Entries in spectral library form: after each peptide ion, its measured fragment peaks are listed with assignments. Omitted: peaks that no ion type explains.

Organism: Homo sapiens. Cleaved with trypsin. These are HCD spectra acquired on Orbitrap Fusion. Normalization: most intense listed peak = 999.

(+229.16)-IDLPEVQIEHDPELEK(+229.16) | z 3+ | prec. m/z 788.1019
1) mz[844.497] = 999 "y5"
2) mz[797.460] = 619 "b5"
3) mz[571.364] = 415 "b3"
4) mz[1024.586] = 360 "b7"
5) mz[458.280] = 349 "b2"
6) mz[230.170] = 332 "cleaved tag"
7) mz[896.529] = 300 "b6"
8) mz[253.093] = 285 "int HD"
9) mz[376.275] = 231 "y1"
10) mz[618.401] = 178 "y3"
11) mz[959.523] = 175 "y6"
12) mz[505.319] = 150 "y2"
13) mz[1266.711] = 136 "b9"
14) mz[227.102] = 114 "int PE"
15) mz[382.136] = 92 "int EHD"
16) mz[1137.675] = 87 "b8"
17) mz[1096.582] = 79 "y7"
18) mz[759.904] = 74 "b11++"
19) mz[343.253] = 73 "b1"
20) mz[747.445] = 72 "y4"
21) mz[267.109] = 71 "int EH"
22) mz[228.134] = 70 "int VQ"
23) mz[364.123] = 61 "int EHD-H2O"
24) mz[868.534] = 61 "a6"
25) mz[769.466] = 56 "a5"
26) mz[315.259] = 51 "a1"
27) mz[249.097] = 46 "int EH-H2O"
28) mz[996.595] = 44 "a7"
29) mz[454.230] = 43 "int PEVQ"
30) mz[326.170] = 36 "int DLP"
Assignment confidence: 99%

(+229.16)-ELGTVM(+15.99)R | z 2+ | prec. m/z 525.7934
1) mz[493.794] = 999 "prec-CH4SO++"
2) mz[230.170] = 425 "cleaved tag"
3) mz[175.118] = 315 "y1"
4) mz[630.363] = 144 "b4"
5) mz[701.441] = 103 "a5"
6) mz[729.429] = 79 "b5"
7) mz[158.092] = 78 "y1-NH3"
8) mz[359.210] = 78 "b1"
9) mz[612.356] = 57 "b4-H2O"
10) mz[331.217] = 49 "a1"
11) mz[529.320] = 44 "b3"
12) mz[472.294] = 43 "b2"
Assignment confidence: 99%

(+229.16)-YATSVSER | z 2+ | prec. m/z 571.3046
1) mz[175.118] = 999 "y1"
2) mz[230.169] = 808 "cleaved tag"
3) mz[652.349] = 453 "b4"
4) mz[749.376] = 272 "y7"
5) mz[393.232] = 245 "b1"
6) mz[565.319] = 242 "b3"
7) mz[751.425] = 236 "b5"
8) mz[158.092] = 225 "y1-NH3"
9) mz[464.268] = 204 "b2"
10) mz[365.237] = 178 "a1"
11) mz[374.165] = 166 "y3-NH3"
12) mz[634.336] = 153 "b4-H2O"
13) mz[217.081] = 150 "int SE"
14) mz[838.447] = 141 "b6"
15) mz[723.417] = 126 "a5"
16) mz[562.295] = 115 "prec-H2O++"
17) mz[304.161] = 93 "y2"
18) mz[678.332] = 91 "y6"
19) mz[136.075] = 81 "imm. Y"
20) mz[547.305] = 76 "b3-H2O"
21) mz[391.192] = 74 "y3"
22) mz[820.440] = 69 "b6-H2O"
23) mz[189.087] = 66 "int TS"
24) mz[537.321] = 56 "a3"
25) mz[733.406] = 55 "b5-H2O"
26) mz[473.228] = 51 "y4-NH3"
27) mz[577.293] = 51 "y5"
Assignment confidence: 99%

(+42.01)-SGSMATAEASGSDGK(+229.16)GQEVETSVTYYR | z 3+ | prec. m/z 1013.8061
1) mz[923.481] = 999 "y14++"
2) mz[256.092] = 802 "b3-H2O"
3) mz[274.103] = 769 "b3"
4) mz[387.132] = 658 "b4-H2O"
5) mz[405.143] = 477 "b4"
6) mz[230.170] = 396 "cleaved tag"
7) mz[559.217] = 336 "b6-H2O"
8) mz[175.119] = 334 "y1"
9) mz[1096.535] = 313 "y18++"
10) mz[476.179] = 296 "b5"
11) mz[246.109] = 267 "a3"
12) mz[889.437] = 244 "y7"
13) mz[1132.057] = 238 "y19++"
14) mz[630.250] = 220 "b7-H2O"
15) mz[1053.026] = 215 "y17++"
16) mz[1018.477] = 209 "y8"
17) mz[1431.670] = 196 "y12"
18) mz[1117.555] = 163 "y9"
19) mz[602.289] = 163 "y4"
20) mz[173.091] = 161 "int AT"
21) mz[1196.574] = 156 "y20++"
22) mz[169.060] = 142 "b2-H2O"
23) mz[1232.087] = 142 "y21++"
24) mz[980.994] = 141 "y15++"
25) mz[321.156] = 126 "y2-NH3"
26) mz[1282.634] = 125 "y22++"
27) mz[338.182] = 120 "y2"
28) mz[577.222] = 109 "b6"
29) mz[788.403] = 109 "y6"
30) mz[501.244] = 105 "y3"
31) mz[1246.592] = 103 "y10"
Assignment confidence: 99%